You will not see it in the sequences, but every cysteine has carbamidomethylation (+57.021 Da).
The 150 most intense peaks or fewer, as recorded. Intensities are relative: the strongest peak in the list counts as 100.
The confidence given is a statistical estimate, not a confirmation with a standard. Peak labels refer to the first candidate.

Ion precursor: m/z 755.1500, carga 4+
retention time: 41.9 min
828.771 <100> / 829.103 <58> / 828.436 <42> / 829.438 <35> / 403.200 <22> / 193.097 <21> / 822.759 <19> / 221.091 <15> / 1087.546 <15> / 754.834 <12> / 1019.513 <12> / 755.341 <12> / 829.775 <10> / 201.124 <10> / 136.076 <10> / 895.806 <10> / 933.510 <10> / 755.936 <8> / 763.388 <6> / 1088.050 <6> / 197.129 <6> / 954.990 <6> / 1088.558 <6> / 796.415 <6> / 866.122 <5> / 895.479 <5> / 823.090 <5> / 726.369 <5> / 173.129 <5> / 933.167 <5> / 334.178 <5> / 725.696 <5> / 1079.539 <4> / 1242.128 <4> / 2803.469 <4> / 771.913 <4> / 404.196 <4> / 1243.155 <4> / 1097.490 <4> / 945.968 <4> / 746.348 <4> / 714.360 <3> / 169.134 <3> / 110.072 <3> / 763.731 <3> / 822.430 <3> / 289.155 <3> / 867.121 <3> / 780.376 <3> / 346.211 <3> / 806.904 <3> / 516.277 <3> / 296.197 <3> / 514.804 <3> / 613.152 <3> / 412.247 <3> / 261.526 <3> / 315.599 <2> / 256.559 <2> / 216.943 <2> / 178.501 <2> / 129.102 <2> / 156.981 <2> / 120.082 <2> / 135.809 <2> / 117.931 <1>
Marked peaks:
  346.211 y3+ +AQK
  1087.546 y19++
  1242.128 y22++ +PVI
  828.436 y22+++
  866.122 y23+++ +I
  221.091 b2+ +GY
  334.178 b3+ +I
  129.102 y1-H2O+
  945.968 y17-NH3++
  403.200 b4-H2O+
  516.277 b5-H2O+
  193.097 a2+
  110.072 imm. H
  120.082 imm. F
  136.076 imm. Y
  828.771 y22+++ iso1
  829.103 y22+++ iso2
  829.438 y22+++ iso3
  1088.050 y19++ iso1
  1088.558 y19++ iso2
Call: GYISIPVIHEQNVTRPAAQPSFHQAQK at M+1
Assignment confidence: 35%
Runners-up: GYISIPVIHEQN[+0.9840]VTRPAAQPSFHQAQK (10%); GYISIPVIHEQ[+0.9840]NVTRPAAQPSFHQAQK (5%); GYISIPVIHEQNVTRPAAQPSFHQ[+0.9840]AQK (5%)

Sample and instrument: Source organism: Homo sapiens. The proteins were cleaved with trypsin. MS/MS fragmentation: HCD.